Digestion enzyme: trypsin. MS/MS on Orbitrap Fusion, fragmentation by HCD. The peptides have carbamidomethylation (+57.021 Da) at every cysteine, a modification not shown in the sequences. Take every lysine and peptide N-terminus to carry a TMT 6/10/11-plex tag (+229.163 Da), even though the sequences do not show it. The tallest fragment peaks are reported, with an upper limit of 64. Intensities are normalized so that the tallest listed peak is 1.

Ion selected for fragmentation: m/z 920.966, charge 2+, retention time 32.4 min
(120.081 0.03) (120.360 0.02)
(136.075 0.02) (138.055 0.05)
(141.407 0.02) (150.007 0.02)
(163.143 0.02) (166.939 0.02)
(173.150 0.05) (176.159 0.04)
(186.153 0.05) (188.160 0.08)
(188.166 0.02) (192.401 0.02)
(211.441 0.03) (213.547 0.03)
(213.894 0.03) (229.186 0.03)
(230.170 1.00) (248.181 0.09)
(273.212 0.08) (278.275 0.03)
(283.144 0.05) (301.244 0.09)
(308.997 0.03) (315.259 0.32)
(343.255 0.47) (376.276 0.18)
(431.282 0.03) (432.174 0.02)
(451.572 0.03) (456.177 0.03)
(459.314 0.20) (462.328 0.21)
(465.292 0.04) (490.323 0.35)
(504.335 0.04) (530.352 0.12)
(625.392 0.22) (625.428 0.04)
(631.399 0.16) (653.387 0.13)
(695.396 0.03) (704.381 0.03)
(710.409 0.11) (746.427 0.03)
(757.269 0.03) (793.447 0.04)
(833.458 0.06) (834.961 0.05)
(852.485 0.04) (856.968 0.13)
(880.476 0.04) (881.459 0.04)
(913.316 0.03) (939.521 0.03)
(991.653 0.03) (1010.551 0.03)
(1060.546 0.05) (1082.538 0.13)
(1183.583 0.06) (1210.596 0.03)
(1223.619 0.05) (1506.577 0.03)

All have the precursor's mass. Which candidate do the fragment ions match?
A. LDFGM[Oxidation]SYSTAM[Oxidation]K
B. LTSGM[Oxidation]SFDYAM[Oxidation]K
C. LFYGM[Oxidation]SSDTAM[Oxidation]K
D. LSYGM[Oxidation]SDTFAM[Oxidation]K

The answer is C, LFYGM[Oxidation]SSDTAM[Oxidation]K. Totals of matched b and y ions: 3 for A, 2 for B, 6 for C and 2 for D.

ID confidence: 98%
Matched peaks: 120.081 -> Imm-F, 136.075 -> Imm-Y, 230.170 -> intact tag, 315.259 -> a1, 343.255 -> b1, 376.276 -> y1, 459.314 -> y2-CH4SO, 462.328 -> a2, 490.323 -> b2, 530.352 -> y3-CH4SO, 625.392 -> a3, 631.399 -> y4-CH4SO, 653.387 -> b3, 695.396 -> y4, 710.409 -> b4, 746.427 -> y5-CH4SO, 793.447 -> b5-CH4SO, 833.458 -> y6-CH4SO, 880.476 -> b6-CH4SO, 1082.538 -> b8-CH4SO, 1183.583 -> b9-CH4SO